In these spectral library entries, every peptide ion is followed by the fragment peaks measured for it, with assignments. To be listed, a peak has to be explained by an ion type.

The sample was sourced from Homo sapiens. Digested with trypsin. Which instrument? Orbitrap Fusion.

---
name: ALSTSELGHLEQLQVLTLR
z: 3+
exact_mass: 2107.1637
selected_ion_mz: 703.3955
mzs: [157.133, 962.531, 729.469, 185.128, 1099.653, 502.336, 601.405, 868.994, 842.545, 868.487, 919.015, 1212.742, 675.398, 970.604, 110.071, 389.251, 175.119, 254.152, 215.140, 197.129]
intensities: [100, 58, 42, 35, 34, 32, 31, 30, 24, 23, 18, 18, 17, 17, 15, 12, 11, 9, 9, 9]
ion: ["a2", "y17++", "y6", "b2", "y9", "y4", "y5", "y15++ M+1", "y7", "y15++", "y16++", "y10", "y11++", "y8", "immonium H", "y3", "y1", "b3-H2O", "int LT", "int LT-H2O"]
Posterior probability: 99%

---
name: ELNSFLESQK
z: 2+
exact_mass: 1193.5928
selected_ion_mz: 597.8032
mzs: [215.139, 604.330, 362.203, 952.477, 751.411, 491.253, 838.430, 147.113, 129.102, 120.081, 243.135, 225.123, 216.099, 473.238]
intensities: [100, 99, 74, 68, 67, 65, 46, 40, 40, 40, 32, 26, 26, 22]
ion: ["a2", "y5", "y3", "y8", "y6", "y4", "y7", "y1", "y1-H2O", "immonium F", "b2", "b2-H2O", "int SQ", "y4-H2O"]
Posterior probability: 99%

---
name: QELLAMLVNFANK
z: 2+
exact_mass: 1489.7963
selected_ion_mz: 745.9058
mzs: [1007.535, 936.505, 258.110, 371.195, 805.471, 354.168, 593.311, 538.287, 129.103, 353.183, 213.161, 1120.609, 185.165, 692.380, 120.081, 261.156, 240.100, 316.172, 147.113, 130.086]
intensities: [100, 72, 68, 64, 62, 58, 54, 51, 51, 50, 50, 45, 43, 42, 41, 35, 32, 31, 23, 22]
ion: ["y9", "y8", "b2", "b3", "y7", "b3-NH3", "y5", "b5-NH3", "y1-H2O", "b3-H2O", "int LV", "y10", "int LV-CO", "y6", "immonium F", "y2", "b2-H2O", "int LAM", "y1", "y1-NH3"]
Posterior probability: 99%

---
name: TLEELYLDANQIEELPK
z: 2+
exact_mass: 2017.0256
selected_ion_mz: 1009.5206
mzs: [215.139, 244.166, 1156.592, 1270.682, 372.178, 473.225, 187.144, 1269.671, 259.093, 344.183, 568.303, 1041.570, 243.134, 586.308, 455.214, 354.165, 357.252, 731.368, 136.076, 1432.753, 486.297, 615.340, 197.129, 226.155, 147.113, 749.378, 326.171]
intensities: [100, 95, 66, 63, 62, 62, 59, 55, 52, 49, 38, 37, 36, 32, 29, 24, 23, 22, 20, 20, 18, 18, 18, 17, 17, 16, 16]
ion: ["b2", "y2", "y10", "y11 M+1", "int LEE", "b4", "a2", "y11", "int EE", "b3", "b5-H2O", "y9", "int LE", "b5", "b4-H2O", "int LEE-H2O", "y3", "b6-H2O", "immonium Y", "y12", "y4", "y5", "b2-H2O", "y2-H2O", "y1", "b6", "b3-H2O"]
Posterior probability: 99%

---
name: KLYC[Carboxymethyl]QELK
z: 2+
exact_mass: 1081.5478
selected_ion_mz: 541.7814
mzs: [129.102, 841.379, 954.462, 147.113, 678.314, 130.086, 260.197, 823.370, 258.107, 242.186, 533.769, 936.455, 419.125, 533.273, 136.076, 453.146, 500.268, 371.192]
intensities: [100, 71, 48, 22, 17, 17, 16, 16, 12, 10, 9, 9, 8, 8, 7, 7, 7, 6]
ion: ["y1-H2O", "y6", "y7", "y1", "y5", "y1-NH3", "y2", "b6", "int QE", "b2", "p-NH3++ M+1", "b7", "int C[Carboxymethyl]QE", "p-NH3++", "immonium Y", "int YC[Carboxymethyl]Q", "y4-NH3", "int QEL"]
Posterior probability: 99%

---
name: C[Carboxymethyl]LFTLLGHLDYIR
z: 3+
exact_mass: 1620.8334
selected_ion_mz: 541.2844
mzs: [247.111, 873.463, 120.081, 986.545, 679.377, 674.378, 275.106, 550.322, 1099.630, 493.778, 437.233, 600.840, 134.027, 566.301, 136.077]
intensities: [100, 53, 31, 31, 18, 16, 16, 15, 15, 14, 13, 12, 12, 11, 9]
ion: ["a2", "y7", "immonium F", "y8", "y5", "y11++", "b2", "y9++", "y9", "y8++", "y7++", "y10++", "a1", "y4", "immonium Y"]
Posterior probability: 99%